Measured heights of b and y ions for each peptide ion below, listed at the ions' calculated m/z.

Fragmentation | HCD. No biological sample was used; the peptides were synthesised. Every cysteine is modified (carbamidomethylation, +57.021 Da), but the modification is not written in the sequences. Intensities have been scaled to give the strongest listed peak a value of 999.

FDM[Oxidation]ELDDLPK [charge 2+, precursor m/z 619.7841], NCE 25
147.113 / 90 <y1>; 244.166 / 999 <y2>; 263.103 / 420 <b2>; 357.250 / 260 <y3>; 410.138 / 280 <b3>; 472.277 / 190 <y4>; 488.736 / 809 <y8++>; 539.181 / 180 <b4>
546.250 / 360 <y9++>; 587.304 / 500 <y5>; 652.265 / 110 <b5>; 700.388 / 539 <y6>; 767.292 / 80 <b6>; 829.430 / 659 <y7>; 882.319 / 130 <b7>; 976.466 / 519 <y8>
995.403 / 150 <b8>; 1091.493 / 390 <y9>

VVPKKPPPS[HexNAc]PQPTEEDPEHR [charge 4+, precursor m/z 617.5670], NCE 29
175.119 / 140 <y1>; 199.144 / 699 <b2>; 269.640 / 200 <y4++>; 312.178 / 250 <y2>; 327.154 / 40 <y5++>; 538.273 / 999 <y4>; 552.387 / 180 <b5>; 555.247 / 739 <y9++>
653.300 / 120 <y5>; 667.802 / 480 <y11++>; 782.343 / 140 <y6>; 911.385 / 100 <y7>; 1012.433 / 90 <y8>; 1109.486 / 769 <y9>; 1334.597 / 30 <y11>

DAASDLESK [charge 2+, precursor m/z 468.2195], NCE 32
147.113 / 58 <y1>; 187.071 / 999 <b2>; 234.145 / 391 <y2>; 258.108 / 130 <b3>; 363.187 / 130 <y3>; 476.271 / 246 <y4>; 591.298 / 203 <y5>; 678.330 / 724 <y6>
749.368 / 840 <y7>

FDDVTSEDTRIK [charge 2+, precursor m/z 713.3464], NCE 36
147.113 / 30 <y1>; 260.197 / 20 <y2>; 263.103 / 310 <b2>; 378.130 / 999 <b3>; 416.298 / 40 <y3>; 424.727 / 20 <y7++>; 475.251 / 40 <y8++>; 477.198 / 20 <b4>
517.346 / 649 <y4>; 524.785 / 20 <y9++>; 578.246 / 20 <b5>; 582.299 / 30 <y10++>; 632.373 / 130 <y5>; 761.415 / 140 <y6>; 848.447 / 480 <y7>; 949.495 / 949 <y8>
1048.563 / 150 <y9>; 1163.590 / 140 <y10>; 1166.496 / 20 <b10>; 1278.617 / 60 <y11>

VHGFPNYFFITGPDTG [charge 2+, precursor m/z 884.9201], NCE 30
177.087 / 148 <y2>; 237.135 / 234 <b2>; 292.114 / 62 <y3>; 294.156 / 321 <b3>; 389.167 / 999 <y4>; 441.224 / 419 <b4>; 446.188 / 765 <y5>; 481.730 / 62 <b8++>
547.236 / 740 <y6>; 555.264 / 86 <b9++>; 652.320 / 111 <b6>; 660.320 / 210 <y7>; 662.330 / 37 <b11++>; 807.388 / 49 <y8>; 815.383 / 407 <b7>; 962.452 / 555 <b8>
1109.520 / 629 <b9>; 1222.604 / 617 <b10>; 1323.652 / 247 <b11>; 1380.674 / 234 <b12>